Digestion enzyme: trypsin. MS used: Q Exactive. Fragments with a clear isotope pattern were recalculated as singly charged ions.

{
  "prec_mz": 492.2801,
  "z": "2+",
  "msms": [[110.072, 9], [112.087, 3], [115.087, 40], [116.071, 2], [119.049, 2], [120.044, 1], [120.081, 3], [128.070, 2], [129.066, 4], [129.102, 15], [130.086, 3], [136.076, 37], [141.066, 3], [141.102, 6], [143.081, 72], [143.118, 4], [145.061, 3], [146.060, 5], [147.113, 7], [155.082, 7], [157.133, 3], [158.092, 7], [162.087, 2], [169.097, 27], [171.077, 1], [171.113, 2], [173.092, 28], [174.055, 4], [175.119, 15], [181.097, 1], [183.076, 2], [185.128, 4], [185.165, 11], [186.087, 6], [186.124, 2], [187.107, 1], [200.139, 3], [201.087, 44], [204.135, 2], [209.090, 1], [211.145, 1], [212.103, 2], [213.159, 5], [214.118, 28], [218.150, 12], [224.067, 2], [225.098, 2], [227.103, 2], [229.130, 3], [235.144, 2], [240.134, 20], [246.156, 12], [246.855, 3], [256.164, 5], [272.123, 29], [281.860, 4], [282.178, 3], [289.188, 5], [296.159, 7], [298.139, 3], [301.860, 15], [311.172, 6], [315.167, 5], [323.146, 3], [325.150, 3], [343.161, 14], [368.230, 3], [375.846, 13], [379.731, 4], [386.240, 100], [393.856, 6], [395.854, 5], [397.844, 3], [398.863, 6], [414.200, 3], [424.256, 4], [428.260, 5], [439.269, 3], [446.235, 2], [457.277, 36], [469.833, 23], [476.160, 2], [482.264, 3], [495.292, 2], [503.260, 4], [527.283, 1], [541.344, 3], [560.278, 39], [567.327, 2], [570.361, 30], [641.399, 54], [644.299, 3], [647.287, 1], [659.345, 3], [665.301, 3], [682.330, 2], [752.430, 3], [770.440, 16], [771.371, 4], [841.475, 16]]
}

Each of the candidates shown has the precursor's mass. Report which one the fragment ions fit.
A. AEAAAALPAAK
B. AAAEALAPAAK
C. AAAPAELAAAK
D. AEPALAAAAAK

B, sequence AAAEALAPAAK.

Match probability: 0.99
Peak assignments: 147.113 y1, 218.150 y2, 289.188 y3, 386.240 y4, 457.277 y5, 570.361 y6, 641.399 y7, 770.440 y8, 841.475 y9, 143.081 b2, 214.118 b3, 343.161 b4, 414.200 b5, 527.283 b6, 129.102 y1-H2O, 130.086 y1-NH3, 200.139 y2-H2O, 368.230 y4-H2O, 752.430 y8-H2O, 325.150 b4-H2O, 115.087 a2, 186.124 a3, 315.167 a4, 141.102 int. AP-CO, 157.133 int. AL-CO, 169.097 int. AP, 173.092 int. AE-CO, 183.076 int. AE-H2O, 185.128 int. AL, 201.087 int. AE, 240.134 int. APA, 256.164 int. ALA, 272.123 int. AAE, 311.172 int. APAA